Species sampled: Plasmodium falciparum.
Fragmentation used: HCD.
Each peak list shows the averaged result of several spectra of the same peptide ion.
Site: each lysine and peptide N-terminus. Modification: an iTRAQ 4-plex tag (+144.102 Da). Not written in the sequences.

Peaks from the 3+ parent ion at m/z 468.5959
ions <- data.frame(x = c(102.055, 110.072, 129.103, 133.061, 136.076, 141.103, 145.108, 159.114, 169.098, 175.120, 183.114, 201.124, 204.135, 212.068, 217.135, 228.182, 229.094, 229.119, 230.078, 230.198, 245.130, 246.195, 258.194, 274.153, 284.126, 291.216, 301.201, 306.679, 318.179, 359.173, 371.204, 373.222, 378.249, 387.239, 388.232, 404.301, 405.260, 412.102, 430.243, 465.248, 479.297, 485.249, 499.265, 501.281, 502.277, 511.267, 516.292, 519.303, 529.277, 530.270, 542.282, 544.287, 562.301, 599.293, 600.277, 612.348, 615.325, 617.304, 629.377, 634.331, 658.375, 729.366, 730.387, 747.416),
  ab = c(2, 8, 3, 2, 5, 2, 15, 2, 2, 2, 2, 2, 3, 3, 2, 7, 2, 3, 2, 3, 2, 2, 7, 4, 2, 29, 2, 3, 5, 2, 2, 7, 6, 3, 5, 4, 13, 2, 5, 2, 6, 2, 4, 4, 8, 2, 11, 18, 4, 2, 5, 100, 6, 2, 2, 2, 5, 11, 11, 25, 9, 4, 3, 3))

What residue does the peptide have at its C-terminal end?
K (lysine).

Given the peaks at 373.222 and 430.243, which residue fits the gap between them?
The distance between the peaks is 57.021, which fits the residue mass of glycine (G), 57.021.

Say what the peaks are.
291.22	y1+ +K
405.26	y2+ +N
519.30	y3+ +N
634.33	y4+ +D
747.42	y5+ +L
258.19	b1+ +I
373.22	b2+ +D
430.24	b3+ +G
544.29	b4+ +N
388.23	y2-NH3+
502.28	y3-NH3+
617.30	y4-NH3+
730.39	y5-NH3+
230.20	a1+
516.29	a4+
201.12	internal LD-CO
229.09	internal NN
229.12	internal LD
230.08	internal DN
145.11	whole tag

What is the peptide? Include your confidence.
IDGNILDNNK (99%)

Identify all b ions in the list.
b1, b2, b3 and b4.

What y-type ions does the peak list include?
y1, y2, y3, y4 and y5.

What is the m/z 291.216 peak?
The m/z 291.216 peak is y1+, meaning the last residue (K), charge 1+.